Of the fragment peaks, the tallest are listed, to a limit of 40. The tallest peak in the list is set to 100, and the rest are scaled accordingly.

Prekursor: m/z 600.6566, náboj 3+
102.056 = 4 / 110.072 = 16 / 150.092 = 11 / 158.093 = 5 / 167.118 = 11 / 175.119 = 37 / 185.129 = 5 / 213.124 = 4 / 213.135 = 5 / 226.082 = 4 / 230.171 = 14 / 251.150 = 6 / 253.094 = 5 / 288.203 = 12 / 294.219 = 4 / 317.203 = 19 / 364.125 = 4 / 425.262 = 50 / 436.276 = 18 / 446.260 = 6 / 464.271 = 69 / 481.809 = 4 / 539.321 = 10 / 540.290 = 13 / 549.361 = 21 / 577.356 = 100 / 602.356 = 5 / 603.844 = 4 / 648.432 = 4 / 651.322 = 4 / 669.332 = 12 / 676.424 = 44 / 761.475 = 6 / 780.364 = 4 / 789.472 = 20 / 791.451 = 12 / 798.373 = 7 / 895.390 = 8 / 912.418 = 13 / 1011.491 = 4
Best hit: [TMT6plex]-FLVWINEEDHLR [fairly high]
PTMs: a TMT 6/10/11-plex tag on the N-terminus
Formula: C81[13C]4H127N20[15N]O22
Theoretical neutral mass: 1798.9569 Da
Mass error: -5.0 ppm
Bond coverage: 7 of 11
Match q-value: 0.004
Protein: Creatine kinase B-type (Ckb, Q04447)
Protein positions: 225-236
Neutral mass: 1798.948 Da
Peak annotations: 102.06 -> imm(E); 110.07 -> imm(H); 158.09 -> y1-NH3; 175.12 -> y1; 213.14 -> y3²⁺; 230.17 -> whole tag; 288.20 -> y2; 425.26 -> y3; 540.29 -> y4; 651.32 -> y5-H2O; 669.33 -> y5; 780.36 -> y6-H2O; 798.37 -> y6; 895.39 -> y7-NH3; 912.42 -> y7

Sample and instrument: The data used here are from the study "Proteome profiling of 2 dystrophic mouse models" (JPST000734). Taxonomy: Mus musculus. Recorded for this sample: strain: C57BL/6 background; material: tibialis anterior muscle; health: mixed: healthy and Duchenne muscular dystrophy models; time: 80 weeks of age; multiplexed genotypes: wild type, mdx, mdx52 (3 mice each); fraction: IEF fraction 62. The proteins were cleaved with trypsin. Acquisition details: instrument Q Exactive, fragmentation HCD.